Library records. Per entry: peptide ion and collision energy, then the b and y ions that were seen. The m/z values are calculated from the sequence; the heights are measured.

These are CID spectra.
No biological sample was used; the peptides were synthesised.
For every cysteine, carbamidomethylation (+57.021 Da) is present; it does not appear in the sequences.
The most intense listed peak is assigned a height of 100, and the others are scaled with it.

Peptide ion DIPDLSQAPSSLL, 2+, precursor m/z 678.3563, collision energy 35
229.1183 5 b2
245.1860 4 y2
326.1711 5 b3
332.2180 3 y3
419.2500 2 y4
441.1980 6 b4
516.3028 100 y5
554.2820 79 b5
587.3399 78 y6
641.3141 18 b6
715.3985 14 y7
769.3727 57 b7
802.4305 91 y8
840.4098 84 b8
915.5146 6 y9
937.4625 3 b9
1024.4945 5 b10
1030.5415 1 y10
1111.5266 15 b11
1127.5942 7 y11
1224.6107 9 b12

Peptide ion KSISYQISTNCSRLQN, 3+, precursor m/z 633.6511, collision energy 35
216.1343 1 b2
261.1194 3 y2
290.1605 1 b5(2+)
309.1719 1 y5(2+)
329.2183 1 b3
354.1898 3 b6(2+)
374.2034 5 y3
389.1872 2 y6(2+)
410.7318 4 b7(2+)
416.2504 1 b4
446.2087 4 y7(2+)
454.2478 4 b8(2+)
496.7325 7 y8(2+)
504.7717 3 b9(2+)
530.3045 5 y4
540.2485 9 y9(2+)
561.7931 6 b10(2+)
579.3137 3 b5
596.7906 3 y10(2+)
617.3365 17 y5
641.8085 7 b11(2+)
660.8199 2 y11(2+)
685.3245 3 b12(2+)
707.3723 6 b6
742.3516 1 y12(2+)
763.3750 26 b13(2+)
777.3672 9 y6
785.8676 1 y13(2+)
819.9171 54 b14(2+)
820.4564 54 b7
842.4096 1 y14(2+)
883.9464 100 b15(2+)
891.4101 6 y7
907.4883 4 b8
992.4578 4 y8
1008.5360 4 b9
1079.4899 2 y9
1122.5790 1 b10
1192.5739 1 y10
1282.6096 1 b11

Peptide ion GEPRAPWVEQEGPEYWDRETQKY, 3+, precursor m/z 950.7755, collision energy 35
284.1241 1 b3
304.6612 1 b6(2+)
310.1761 5 y2
412.7167 8 y6(2+)
438.2347 1 y3
440.2252 4 b4
447.2350 2 b8(2+)
470.2302 1 y7(2+)
511.2623 6 b5
511.7563 6 b9(2+)
539.2824 4 y4
563.2698 1 y8(2+)
575.7856 3 b10(2+)
608.3151 7 b6
640.3069 5 b11(2+)
644.8015 8 y9(2+)
668.3250 5 y5
668.8177 5 b12(2+)
709.3228 1 y10(2+)
717.3441 1 b13(2+)
757.8492 7 y11(2+)
781.8654 2 b14(2+)
786.3599 48 y12(2+)
794.3944 10 b7
824.4261 25 y6
850.8812 4 y13(2+)
863.3970 7 b15(2+)
893.4628 20 b8
914.9105 7 y14(2+)
939.4531 5 y7
956.4366 2 b16(2+)
979.4318 9 y15(2+)
1013.9501 13 b17(2+)
1022.5054 25 b9
1028.9659 4 y16(2+)
1092.0007 10 b18(2+)
1122.0056 1 y17(2+)
1125.5323 15 y8
1150.5640 14 b10
1156.5220 35 b19(2+)
1170.5320 11 y18(2+)
1206.0505 7 y19(2+)
1207.0458 22 b20(2+)
1271.0751 100 b21(2+)
1279.6066 38 b11
1288.5957 7 y9
1332.6276 4 y21(2+)
1335.1226 9 b22(2+)
1336.6281 19 b12
1397.1488 1 y22(2+)
1417.6383 1 y10
1433.6808 1 b13
1514.6910 6 y11
1562.7234 6 b14
1571.7125 7 y12
1700.7551 2 y13
1725.7867 1 b15
1828.8137 1 y14
1911.8661 1 b16
1957.8562 1 y15

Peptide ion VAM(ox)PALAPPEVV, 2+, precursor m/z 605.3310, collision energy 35
171.1128 1 b2
217.1547 1 y2
318.1482 3 b3
346.1973 1 y3
443.2500 6 y4
486.2381 8 b5
540.3028 100 y5
599.3221 10 b6
611.3399 21 y6
670.3593 93 b7
724.4240 4 y7
767.4120 2 b8
795.4611 1 y8
864.4648 1 b9
892.5139 7 y9
993.5074 4 b10
1039.5492 1 y10
1092.5758 2 b11
1110.5863 1 y11

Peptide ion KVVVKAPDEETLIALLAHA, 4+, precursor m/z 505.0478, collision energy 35
149.5791 1 y3(2+)
164.1232 1 b3(2+)
185.4723 4 b5(3+)
206.1212 1 y4(2+)
209.1514 6 b6(3+)
227.1139 6 y2
228.1707 1 b2
241.5023 1 b7(3+)
262.6632 11 y5(2+)
298.1510 45 y3
298.1818 45 y6(2+)
313.2234 1 b6(2+)
327.2391 2 b3
361.7498 1 b7(2+)
399.5556 2 b11(3+)
411.2350 56 y4
411.2658 56 y8(2+)
419.2633 1 b8(2+)
426.3075 5 b4
461.7896 2 y9(2+)
474.9449 14 b13(3+)
524.3191 42 y5
526.3110 2 y10(2+)
531.2945 1 y15(3+)
548.3058 1 b10(2+)
554.4025 1 b5
595.3562 52 y6
597.6924 11 b17(3+)
598.8297 14 b11(2+)
625.4396 1 b6
630.3629 1 y18(3+)
643.3787 17 b18(3+)
648.3457 1 y12(2+)
655.3718 83 b12(2+)
696.8721 1 y13(2+)
708.4403 7 y7
711.9138 70 b13(2+)
722.4923 1 b7
732.3907 1 y14(2+)
747.4323 100 b14(2+)
796.4381 1 y15(2+)
803.9744 47 b15(2+)
821.5244 1 y8
837.5193 1 b8
860.5164 1 b16(2+)
895.5065 1 y17(2+)
922.5720 1 y9
945.0408 1 y18(2+)
964.5644 1 b18(2+)
966.5618 1 b9
1051.6146 1 y10
1095.6045 1 b10
1196.6521 1 b11
1295.6842 1 y12

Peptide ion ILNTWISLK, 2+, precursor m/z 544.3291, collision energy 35
227.1754 25 b2
260.1969 3 y2
341.2183 6 b3
347.2289 18 y3
431.2451 3 y7(2+)
442.2660 7 b4
460.3130 12 y4
487.7871 5 y8(2+)
628.3453 5 b5
646.3923 15 y5
741.4294 6 b6
747.4399 17 y6
828.4614 2 b7
861.4828 100 y7
941.5455 2 b8
974.5670 7 y8

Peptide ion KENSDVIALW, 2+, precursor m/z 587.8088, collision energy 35
205.0972 44 y1
258.1448 1 b2
318.1812 34 y2
337.1612 1 b6(2+)
372.1878 1 b3
389.2183 18 y3
429.2218 15 b8(2+)
459.2198 1 b4
485.7638 29 b9(2+)
502.3024 14 y4
574.2467 3 b5
601.3708 1 y5
673.3151 12 b6
716.3978 1 y6
786.3992 30 b7
803.4298 1 y7
857.4363 53 b8
917.4727 1 y8
970.5204 100 b9
1046.5153 1 y9

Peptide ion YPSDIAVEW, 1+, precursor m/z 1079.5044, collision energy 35
334.1397 1 y2
348.1554 2 b3
433.2082 1 y3
463.1823 20 b4
504.2453 1 y4
576.2664 29 b5
617.3293 3 y5
647.3035 33 b6
732.3563 1 y6
746.3719 77 b7
819.3883 2 y7
875.4146 100 b8
916.4411 5 y8

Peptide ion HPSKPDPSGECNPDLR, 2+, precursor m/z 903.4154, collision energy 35
288.2030 19 y2
450.2459 1 b4
500.2827 1 y4
524.2299 1 y9(2+)
547.2987 1 b5
572.7562 3 y10(2+)
596.7562 1 b11(2+)
614.3256 1 y5
662.3256 22 b6
678.7961 9 y12(2+)
742.8436 10 y13(2+)
774.3563 9 y6
786.3596 73 y14(2+)
834.8859 53 y15(2+)
846.4105 6 b8
960.4203 1 y8
1047.4524 1 y9
1144.5051 100 y10
1259.5321 2 y11
1306.5481 1 b12
1356.5848 19 y12
1484.6798 7 y13
1518.6278 20 b14
1571.7118 29 y14
1668.7646 1 y15

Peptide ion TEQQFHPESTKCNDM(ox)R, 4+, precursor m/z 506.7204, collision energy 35
175.1190 1 y1
219.0943 1 y3(2+)
231.0975 9 b2
276.1158 1 y4(2+)
314.1374 1 y7(3+)
322.1544 6 y2
343.1480 1 y8(3+)
356.1311 1 y5(2+)
359.1561 1 b3
386.1622 1 y9(3+)
386.1747 1 b6(2+)
418.5132 8 y10(3+)
420.1786 1 y6(2+)
437.1813 1 y3
438.5422 1 b11(3+)
464.1995 4 y11(3+)
487.2147 5 b4
491.8857 3 b12(3+)
499.2223 1 b8(2+)
513.2222 2 y12(3+)
514.2184 1 y8(2+)
529.9001 1 b13(3+)
555.9084 8 y13(3+)
568.2424 6 b14(3+)
578.7397 1 y9(2+)
593.2622 100 b10(2+)
598.5947 46 y14(3+)
617.2542 1 b15(3+)
627.2661 9 y10(2+)
634.2831 1 b5
641.6088 7 y15(3+)
657.3097 1 b11(2+)
695.7955 1 y11(2+)
711.2549 1 y5
737.3250 4 b12(2+)
769.3298 2 y12(2+)
771.3420 1 b6
794.3464 1 b13(2+)
833.3590 1 y13(2+)
839.3499 1 y6
868.3948 1 b7
897.3883 1 y14(2+)
1027.4296 1 y8
1084.4694 1 b9
1156.4722 1 y9
1185.5171 1 b10
1253.5249 1 y10

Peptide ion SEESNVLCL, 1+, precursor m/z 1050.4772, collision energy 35
292.1326 1 y2
346.1245 5 b3
405.2166 6 y3
433.1565 3 b4
504.2850 5 y4
547.1995 7 b5
618.3279 11 y5
646.2679 95 b6
705.3600 12 y6
759.3519 93 b7
834.4026 12 y7
919.3826 100 b8
963.4452 1 y8

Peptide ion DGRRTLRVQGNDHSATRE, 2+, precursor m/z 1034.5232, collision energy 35
405.2092 1 y3
476.2463 1 y4
485.2579 2 b4
563.2784 1 y5
586.3056 1 b5
685.3320 1 y12(2+)
700.3373 39 y6
796.9036 2 b14(2+)
815.3642 6 y7
855.4908 1 b7
870.4484 1 y15(2+)
882.9460 3 b16(2+)
929.4072 1 y8
948.4990 2 y16(2+)
960.9966 100 b17(2+)
977.0097 44 y17(2+)
986.4286 10 y9
1082.6178 1 b9
1139.6392 1 b10
1213.5557 1 y11
1253.6821 4 b11
1368.7091 11 b12
1369.6567 5 y12
1482.7407 1 y13
1505.7679 1 b13
1583.7885 1 y14
1663.8372 1 b15
1739.8895 1 y15

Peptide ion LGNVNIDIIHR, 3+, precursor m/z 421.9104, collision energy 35
156.5926 1 y2(2+)
171.1128 11 b2
175.1190 6 y1
213.1346 3 y3(2+)
269.6766 8 y4(2+)
285.1557 5 b3
312.1779 11 y2
327.1901 9 y5(2+)
383.7321 15 y6(2+)
384.2242 15 b4
425.2619 2 y3
440.7536 18 y7(2+)
490.2878 25 y8(2+)
498.2671 7 b5
538.3460 19 y4
545.3062 3 b10(2+)
547.3093 69 y9(2+)
575.8200 100 y10(2+)
611.3511 2 b6
653.3729 11 y5
726.3781 10 b7
766.4570 2 y6
839.4622 3 b8
880.4999 2 y7
952.5462 1 b9
979.5684 1 y8

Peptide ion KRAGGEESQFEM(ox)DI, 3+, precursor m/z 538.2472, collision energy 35
207.1346 1 b4(2+)
235.6453 1 b5(2+)
247.1288 6 y2
285.2033 1 b2
300.1666 1 b6(2+)
356.2405 1 b3
364.6879 2 b7(2+)
394.1642 5 y3
408.2039 2 b8(2+)
413.2619 1 b4
470.2834 1 b5
472.2332 12 b9(2+)
523.2068 47 y4
545.7675 5 b10(2+)
599.3260 1 b6
610.2888 20 b11(2+)
670.2753 4 y5
683.8065 41 b12(2+)
728.3686 1 b7
741.3199 100 b13(2+)
742.8198 13 y13(2+)
798.3339 1 y6
815.4006 1 b8
885.3658 1 y7
943.4592 1 b9
1014.4084 1 y8
1090.5276 1 b10
1200.4725 1 y10
1219.5702 1 b11